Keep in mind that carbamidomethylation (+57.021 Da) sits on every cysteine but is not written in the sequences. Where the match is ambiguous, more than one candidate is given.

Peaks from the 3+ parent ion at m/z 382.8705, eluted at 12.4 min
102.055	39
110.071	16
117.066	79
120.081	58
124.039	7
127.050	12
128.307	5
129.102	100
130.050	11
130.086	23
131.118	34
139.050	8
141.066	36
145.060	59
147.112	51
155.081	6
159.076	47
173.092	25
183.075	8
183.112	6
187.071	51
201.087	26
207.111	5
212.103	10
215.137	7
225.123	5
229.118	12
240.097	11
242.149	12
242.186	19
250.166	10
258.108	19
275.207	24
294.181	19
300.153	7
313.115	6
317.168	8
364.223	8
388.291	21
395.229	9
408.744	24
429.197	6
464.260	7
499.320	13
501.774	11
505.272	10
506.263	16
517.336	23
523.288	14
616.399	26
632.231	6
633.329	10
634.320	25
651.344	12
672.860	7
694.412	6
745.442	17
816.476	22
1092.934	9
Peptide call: GSGEAEVELKK
Reliability: secure
Formula: C48H83N13O19
Calculated mass: 1145.5928 Da
Precursor error: -2.7 ppm
Matched intensity: 52%
Cleavages seen: 8 of 10
From protein: Pyruvate kinase (pk, B5DGU1)
Location: 125-135
Species: Salmo salar
Neutral mass: 1145.590 Da
Residues whose order the peaks leave open: G1-S2, G3-E4
Peak identities:
  147.112 y1
  275.207 y2
  388.291 y3
  517.336 y4
  616.399 y5
  745.442 y6
  816.476 y7
  408.744 y7++
  501.774 y9++
  145.060 b2
  129.102 y1-H2O
  130.086 y1-NH3
  499.320 y4-H2O
  250.166 y4-H2O++
  364.223 y6-H2O++
  464.260 y8-H2O++
  127.050 b2-H2O
  313.115 b4-H2O
  117.066 a2
  240.097 GEA-H2O internal
  258.108 GEA internal
  300.153 AEV internal
  429.197 EAEV internal
  102.055 E immonium

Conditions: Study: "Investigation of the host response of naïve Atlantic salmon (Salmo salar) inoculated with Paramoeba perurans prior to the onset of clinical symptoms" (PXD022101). The sample was taken from Salmo salar. Serum diluted in Tris/SDS buffer, reduced with DTT, FASP clean-up, iodoacetamide alkylation, trypsin digestion, C18 StageTip desalting; 60 min C18 nanoLC gradient, Q Exactive data-dependent top-12 HCD, label-free. Conditions of this sample: material: blood serum. Peptides were produced with trypsin as the protease. Peptides were fragmented with HCD and the spectra were recorded on Q Exactive.